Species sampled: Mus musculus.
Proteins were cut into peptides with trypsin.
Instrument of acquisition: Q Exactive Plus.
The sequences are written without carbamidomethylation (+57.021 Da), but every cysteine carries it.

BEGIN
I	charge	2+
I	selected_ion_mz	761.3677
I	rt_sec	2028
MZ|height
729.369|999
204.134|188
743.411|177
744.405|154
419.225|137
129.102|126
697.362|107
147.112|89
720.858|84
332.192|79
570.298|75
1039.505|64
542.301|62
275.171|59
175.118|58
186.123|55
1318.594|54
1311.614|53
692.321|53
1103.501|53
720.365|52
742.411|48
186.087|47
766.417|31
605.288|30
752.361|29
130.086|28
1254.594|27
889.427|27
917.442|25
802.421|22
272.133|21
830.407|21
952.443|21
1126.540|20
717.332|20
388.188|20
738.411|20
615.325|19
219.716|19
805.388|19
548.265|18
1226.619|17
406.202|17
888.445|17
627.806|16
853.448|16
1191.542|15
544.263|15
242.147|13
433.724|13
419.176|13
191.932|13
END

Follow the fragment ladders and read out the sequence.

Neutral precursor mass: 1520.721 Da, from m/z 761.3677 at charge 2+.

y fragments, read from the C-terminus, starting with one water and one proton (19.018):
y1 147.112: +128.094 = K
y2 204.134: +57.022 = G
y3 275.171: +71.037 = A
y4 332.192: +57.021 = G
y5 419.225: +87.033 = S
y6 548.265: +129.040 = E
y7 605.288: +57.023 = G
y8 692.321: +87.033 = S
y10 952.443: +260.122 = maybe L/I + M(+15.99), or P + Y; order not shown
What remains between the final y ion and the whole peptide (MH+)? 569.29 = a gap, left open

b series from the N-terminal end, starting value H+ (1.007):
b2 272.133: +271.126 = maybe D + R; order not shown
b(n) 570.298: +298.165 = a gap, left open
b(n) 717.332: +147.034 = M(+15.99)
b(n) 830.407: +113.075 = L/I
b(n) 917.442: +87.035 = S
b(n) 1103.501: +186.059 = maybe A + D, or E + G; order not shown
b(n) 1318.594: +215.093 = maybe N + T, or Q + S; order not shown
(MH+ - H2O) less the final b ion: 185.12 = maybe G + K; order not shown

So far the sequence reads <gap 271.126><gap 298.165>M[Oxidation]LSGESGAGK, with masses in place of the unread parts. L = Leu or Ile.

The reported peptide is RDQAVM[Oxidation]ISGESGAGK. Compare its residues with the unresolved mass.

The gap of 271.126 is RD, calculated 271.128.
The gap of 298.165 is QAV, calculated 298.164.
The whole peptide comes to 1520.725 Da, against 1520.721 measured.

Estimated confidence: secure
Explained peaks:
m/z 129.102: y1-H2O+
m/z 130.086: y1-NH3+
m/z 147.112: y1+
m/z 186.087: internal-GAG
m/z 186.123: y2-H2O+
m/z 204.134: y2+
m/z 272.133: b2+
m/z 275.171: y3+
m/z 332.192: y4+
m/z 419.225: y5+
m/z 542.301: a5+
m/z 548.265: y6+
m/z 570.298: b5+
m/z 605.288: y7+
m/z 692.321: y8+
m/z 717.332: b6+
m/z 729.369: precursor-CH4SO++
m/z 752.361: precursor-H2O++
m/z 766.417: b7-CH4SO+
m/z 802.421: a7+
m/z 830.407: b7+
m/z 853.448: b8-CH4SO+
m/z 888.445: y10-CH4SO+
m/z 917.442: b8+
m/z 952.443: y10+
m/z 1103.501: b10+
m/z 1126.540: b11-CH4SO+
m/z 1318.594: b13+